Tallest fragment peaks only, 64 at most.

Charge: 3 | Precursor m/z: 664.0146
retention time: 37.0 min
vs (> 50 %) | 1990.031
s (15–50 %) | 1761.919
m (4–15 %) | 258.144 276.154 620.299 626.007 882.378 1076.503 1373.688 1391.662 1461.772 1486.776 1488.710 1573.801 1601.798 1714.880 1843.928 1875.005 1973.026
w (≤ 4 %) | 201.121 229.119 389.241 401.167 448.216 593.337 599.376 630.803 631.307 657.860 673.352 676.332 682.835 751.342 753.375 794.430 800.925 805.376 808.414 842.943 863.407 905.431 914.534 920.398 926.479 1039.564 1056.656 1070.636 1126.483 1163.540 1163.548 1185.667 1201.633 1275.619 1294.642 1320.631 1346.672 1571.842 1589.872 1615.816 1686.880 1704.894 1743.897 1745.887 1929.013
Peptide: DLGDKFEDRPFAPIIEK
How sure: 0.99
Theoretical neutral mass: 1989.0207 Da
Precursor error: +0.6 ppm
Share of listed intensity explained: 76%
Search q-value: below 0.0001
Protein: Multifunctional fatty acid oxidation complex subunit alpha FadJ (CCNA_00074, A0A0H3C4F3)
Protein's organism: Caulobacter vibrioides
Neutral mass: 1989.022 Da
Fragment matches: 201.121 a2, 229.119 b2, 258.144 a3, 276.154 y2, 389.241 y3, 401.167 b4, 448.216 int(GDKF), 593.337 y10²⁺, 599.376 y5, 657.860 y11²⁺, 676.332 b6, 805.376 b7, 914.534 y8, 920.398 b8, 1070.636 y9, 1076.503 b9, 1185.667 y10, 1320.631 b11, 1391.662 b12, 1461.772 y12, 1488.710 b13, 1573.801 a14, 1589.872 y13, 1601.798 b14, 1686.880 y14-H2O, 1704.894 y14, 1714.880 b15, 1743.897 y15-H2O, 1761.919 y15, 1843.928 b16, 1875.005 y16, 1990.031 precursor

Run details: Taxon: Caulobacter vibrioides NA1000. Sample conditions: strain: NA1000; material: whole cells. Proteins were proteolysed with trypsin. MS used: timsTOF Pro.